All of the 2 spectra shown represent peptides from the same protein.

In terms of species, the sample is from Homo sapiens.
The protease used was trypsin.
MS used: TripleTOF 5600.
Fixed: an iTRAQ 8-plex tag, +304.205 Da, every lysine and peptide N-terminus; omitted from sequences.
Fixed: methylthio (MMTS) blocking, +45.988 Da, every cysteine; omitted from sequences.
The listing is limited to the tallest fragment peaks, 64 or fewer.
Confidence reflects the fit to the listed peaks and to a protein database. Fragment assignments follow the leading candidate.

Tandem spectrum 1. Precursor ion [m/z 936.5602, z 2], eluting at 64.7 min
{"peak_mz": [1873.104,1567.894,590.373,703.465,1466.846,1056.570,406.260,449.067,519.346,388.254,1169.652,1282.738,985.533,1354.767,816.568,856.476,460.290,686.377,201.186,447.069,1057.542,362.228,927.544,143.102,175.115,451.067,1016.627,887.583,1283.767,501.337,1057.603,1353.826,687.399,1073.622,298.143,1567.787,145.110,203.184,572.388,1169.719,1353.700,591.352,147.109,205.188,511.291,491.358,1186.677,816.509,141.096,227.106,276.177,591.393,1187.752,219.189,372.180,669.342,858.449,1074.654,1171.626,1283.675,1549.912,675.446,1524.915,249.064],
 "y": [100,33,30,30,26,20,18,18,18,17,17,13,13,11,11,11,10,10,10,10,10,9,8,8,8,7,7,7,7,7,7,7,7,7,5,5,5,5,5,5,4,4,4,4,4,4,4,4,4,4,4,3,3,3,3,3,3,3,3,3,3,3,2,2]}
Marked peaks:
460.29 → y4
686.38 → y6 +PE
856.48 → y8 +GI
985.53 → y9 +E
1056.57 → y10 +A
1169.65 → y11 +I
1282.74 → y12 +I
1466.85 → y14 +IA
406.26 → b1 +T
519.35 → b2 +I
590.37 → b3 +A
703.47 → b4 +I
887.58 → b6 +IA
1016.63 → b7 +E
1283.77 → b10 +GIP
501.34 → b2-18
491.36 → a2
927.54 → precursor-18^2+
Suggested sequence: TIAIIAEGIPEALTR, probability 0.99

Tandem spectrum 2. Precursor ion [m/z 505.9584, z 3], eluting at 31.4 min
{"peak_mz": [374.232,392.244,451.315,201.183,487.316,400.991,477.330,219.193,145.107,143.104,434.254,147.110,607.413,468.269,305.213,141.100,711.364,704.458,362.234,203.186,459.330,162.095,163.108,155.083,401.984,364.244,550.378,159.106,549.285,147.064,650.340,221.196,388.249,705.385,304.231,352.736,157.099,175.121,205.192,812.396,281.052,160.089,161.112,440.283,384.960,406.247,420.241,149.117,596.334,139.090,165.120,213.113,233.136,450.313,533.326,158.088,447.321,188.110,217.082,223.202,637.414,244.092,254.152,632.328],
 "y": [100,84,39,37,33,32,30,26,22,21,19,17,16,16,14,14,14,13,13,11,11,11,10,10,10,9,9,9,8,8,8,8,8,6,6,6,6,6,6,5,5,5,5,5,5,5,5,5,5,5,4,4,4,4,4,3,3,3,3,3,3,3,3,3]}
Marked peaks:
451.32 → y1 +K
550.38 → y2 +V
607.41 → y3 +G
704.46 → y4 +P
352.74 → y4^2+
468.27 → b1 +Y
596.33 → b2 +Q
711.36 → b3 +D
812.40 → b4 +T
440.28 → a1
305.21 → whole tag
Suggested sequence: YQDTPGVK, probability 0.99

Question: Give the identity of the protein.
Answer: ATP-citrate synthase (ACLY, P53396).

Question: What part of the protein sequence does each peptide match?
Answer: TIAIIAEGIPEALTR (593-607), YQDTPGVK (704-711).

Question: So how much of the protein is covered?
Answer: 23 of 1101 residues covered (2%).